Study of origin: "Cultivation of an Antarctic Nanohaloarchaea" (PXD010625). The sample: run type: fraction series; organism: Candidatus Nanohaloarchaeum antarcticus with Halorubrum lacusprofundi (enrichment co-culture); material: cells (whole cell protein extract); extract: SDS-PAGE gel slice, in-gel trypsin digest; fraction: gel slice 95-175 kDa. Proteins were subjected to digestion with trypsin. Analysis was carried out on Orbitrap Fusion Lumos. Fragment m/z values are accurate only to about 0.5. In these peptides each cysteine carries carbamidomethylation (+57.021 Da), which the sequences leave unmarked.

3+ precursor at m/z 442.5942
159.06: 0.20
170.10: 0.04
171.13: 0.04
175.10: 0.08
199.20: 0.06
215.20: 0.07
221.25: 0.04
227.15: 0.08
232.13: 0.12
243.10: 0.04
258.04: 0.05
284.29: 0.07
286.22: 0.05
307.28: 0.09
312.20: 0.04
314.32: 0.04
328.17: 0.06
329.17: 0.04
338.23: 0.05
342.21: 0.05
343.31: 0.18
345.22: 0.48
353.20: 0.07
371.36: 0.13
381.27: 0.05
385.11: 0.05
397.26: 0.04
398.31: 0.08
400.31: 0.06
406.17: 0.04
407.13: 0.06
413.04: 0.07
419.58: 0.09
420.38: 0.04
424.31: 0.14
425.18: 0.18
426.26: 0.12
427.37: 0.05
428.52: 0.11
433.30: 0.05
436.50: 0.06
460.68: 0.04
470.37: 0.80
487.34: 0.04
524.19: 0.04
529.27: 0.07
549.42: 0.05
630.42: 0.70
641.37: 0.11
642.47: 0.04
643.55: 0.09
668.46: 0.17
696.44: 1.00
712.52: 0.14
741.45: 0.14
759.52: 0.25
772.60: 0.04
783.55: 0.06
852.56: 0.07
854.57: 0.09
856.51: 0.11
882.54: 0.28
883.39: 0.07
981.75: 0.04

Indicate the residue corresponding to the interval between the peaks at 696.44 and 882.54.
That is a gap of 186.10, so it matches tryptophan (W) (residue mass 186.08).

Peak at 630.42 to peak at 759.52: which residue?
The gap is 129.10, which matches glutamate (E), residue mass 129.04.

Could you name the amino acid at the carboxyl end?
Arginine, R.

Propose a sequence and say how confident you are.
RLTVPEWVLGR
Confidence: confident, 99%
Alternative assignments: none found

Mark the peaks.
| m/z | ion |
|---|---|
| 159.06 | immonium W |
| 175.10 | y(1) |
| 215.20 | y(2)-NH3 |
| 232.13 | y(2) |
| 284.29 | b(5)++ |
| 343.31 | a(3) |
| 345.22 | y(3) |
| 371.36 | b(3) or y(6)-H2O++ |
| 470.37 | b(4) |
| 549.42 | b(5)-H2O |
| 630.42 | y(5) |
| 696.44 | b(6) |
| 741.45 | y(6)-H2O |
| 759.52 | y(6) |
| 856.51 | y(7) |
| 882.54 | b(7) |
| 883.39 | b(7) 13C |

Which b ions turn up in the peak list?
b4, b5, b6 and b7.

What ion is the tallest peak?
Identity of m/z 696.44: b(6) - the first 6 residues (RLTVPE), charge 1+.